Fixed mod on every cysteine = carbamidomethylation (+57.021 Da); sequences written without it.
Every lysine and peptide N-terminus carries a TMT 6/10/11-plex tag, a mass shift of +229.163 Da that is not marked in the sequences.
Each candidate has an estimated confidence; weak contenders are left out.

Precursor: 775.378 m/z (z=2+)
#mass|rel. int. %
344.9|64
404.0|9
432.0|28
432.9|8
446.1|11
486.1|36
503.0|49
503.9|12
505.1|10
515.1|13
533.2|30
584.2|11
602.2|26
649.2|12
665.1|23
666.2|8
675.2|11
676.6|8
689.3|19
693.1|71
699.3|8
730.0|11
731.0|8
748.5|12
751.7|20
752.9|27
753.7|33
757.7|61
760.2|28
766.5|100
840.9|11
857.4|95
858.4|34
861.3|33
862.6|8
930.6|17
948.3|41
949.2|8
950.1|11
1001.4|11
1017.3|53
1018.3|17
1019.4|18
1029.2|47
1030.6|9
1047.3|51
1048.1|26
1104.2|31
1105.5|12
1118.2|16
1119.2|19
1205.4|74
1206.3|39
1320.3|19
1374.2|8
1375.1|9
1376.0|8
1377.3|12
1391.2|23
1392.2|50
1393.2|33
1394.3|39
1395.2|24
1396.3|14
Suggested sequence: DSTCPASVGPSSR
Estimated probability: 99%
Other contenders: n/a
PTMs: only the fixed ones; Intensity explained: 61%; Cleavages seen: 9 of 12; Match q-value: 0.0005; Protein match: BTB/POZ domain-containing protein 8 (Btbd8, D3YUB6); Taxon: Mus musculus; Neutral mass: 1548.741 Da
Ion assignments:
344.9: b1
404.0: a2
432.0: b2
432.9: b2 isotope
446.1: y4
486.1: y5-17
503.0: y5
503.9: y5 isotope
515.1: b3-18
533.2: b3
602.2: y6
665.1: a4
675.2: b4-18
689.3: y7
693.1: b4
760.2: y8
766.5: parent-18^2+
857.4: y9
858.4: y9 isotope
861.3: b6
948.3: b7
949.2: b7 isotope
1017.3: y10
1018.3: y10 isotope
1047.3: b8
1104.2: b9
1118.2: y11
1205.4: y12
1206.3: y12 isotope

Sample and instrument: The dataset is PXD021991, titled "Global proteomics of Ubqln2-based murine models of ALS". The study's record names Homo sapiens and Mus musculus. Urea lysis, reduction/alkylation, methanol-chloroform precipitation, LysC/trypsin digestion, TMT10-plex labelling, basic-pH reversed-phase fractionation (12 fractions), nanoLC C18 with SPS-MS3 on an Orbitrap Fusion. The sample: material: hippocampus; tmt channels: Ubqln2 knockout and wild type littermates mixed; method: TMT10-plex SPS-MS3, Orbitrap Fusion; fraction: 6. Peptides were generated by digestion with trypsin. Fragment ions were generated by CID. Fragment m/z values are accurate only to about 0.5.